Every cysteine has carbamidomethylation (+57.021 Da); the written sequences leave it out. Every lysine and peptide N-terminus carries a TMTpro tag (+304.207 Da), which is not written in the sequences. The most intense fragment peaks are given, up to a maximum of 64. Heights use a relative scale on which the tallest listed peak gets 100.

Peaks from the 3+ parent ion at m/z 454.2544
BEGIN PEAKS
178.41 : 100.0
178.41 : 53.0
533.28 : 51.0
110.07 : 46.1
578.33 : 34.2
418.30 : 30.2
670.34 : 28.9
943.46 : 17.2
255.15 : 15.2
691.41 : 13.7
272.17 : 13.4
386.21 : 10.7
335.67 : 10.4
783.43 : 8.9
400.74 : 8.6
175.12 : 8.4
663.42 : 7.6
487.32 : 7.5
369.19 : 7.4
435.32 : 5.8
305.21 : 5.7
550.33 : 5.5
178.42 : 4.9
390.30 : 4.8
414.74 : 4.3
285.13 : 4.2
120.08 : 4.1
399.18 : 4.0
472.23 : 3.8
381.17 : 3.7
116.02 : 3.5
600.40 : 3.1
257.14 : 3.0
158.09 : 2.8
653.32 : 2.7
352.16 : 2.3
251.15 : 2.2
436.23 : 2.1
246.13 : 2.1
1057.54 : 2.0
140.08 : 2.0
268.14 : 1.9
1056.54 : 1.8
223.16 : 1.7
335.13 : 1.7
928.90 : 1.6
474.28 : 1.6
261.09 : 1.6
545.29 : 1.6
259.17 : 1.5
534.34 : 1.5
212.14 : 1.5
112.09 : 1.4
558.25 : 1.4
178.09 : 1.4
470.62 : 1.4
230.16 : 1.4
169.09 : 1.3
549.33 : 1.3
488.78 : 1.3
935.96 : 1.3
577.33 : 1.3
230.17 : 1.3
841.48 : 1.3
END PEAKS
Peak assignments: 175.12 y1, 272.17 y2, 386.21 y3, 533.28 y4, 670.34 y5, 335.67 y5++, 783.43 y6, 943.46 y7, 472.23 y7++, 418.30 b1, 578.33 b2, 691.41 b3, 414.74 b4++, 545.29 b6++, 158.09 y1-NH3, 255.15 y2-NH3, 369.19 y3-NH3, 653.32 y5-NH3, 390.30 a1, 550.33 a2, 663.42 a3, 223.16 int(LH-CO), 251.15 int(LH), 257.14 int(HF-CO), 285.13 int(HF), 399.18 int(HFN), 558.25 int(CLHF), 110.07 immonium H, 112.09 immonium R-NH3, 120.08 immonium F, 305.21 whole tag
Sequence: LCLHFNPR (prob. 99%)
Molecular formula: C55[13C]7H98N16[15N]2O14S
Calculated monoisotopic mass: 1359.7406 Da
Precursor error: +0.6 ppm
Backbone bonds with an ion: 7 of 7
Organism: Homo sapiens
Stretches of unproven order: none

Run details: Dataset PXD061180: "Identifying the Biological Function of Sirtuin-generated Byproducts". Derived from Homo sapiens. The study asks whether O-acetyl-ADP-ribose, a byproduct of sirtuin deacetylation, and related metabolites bind proteins. HCT116 cell lysates were treated with water or each metabolite, heated over a temperature gradient, and the soluble proteome was quantified in one TMTpro multiplex using a proteome integral solubility (PISA) assay. The runs are basic reversed-phase fractions of that single multiplex. The digestion used trypsin. Acquisition: HCD on Orbitrap Fusion Lumos.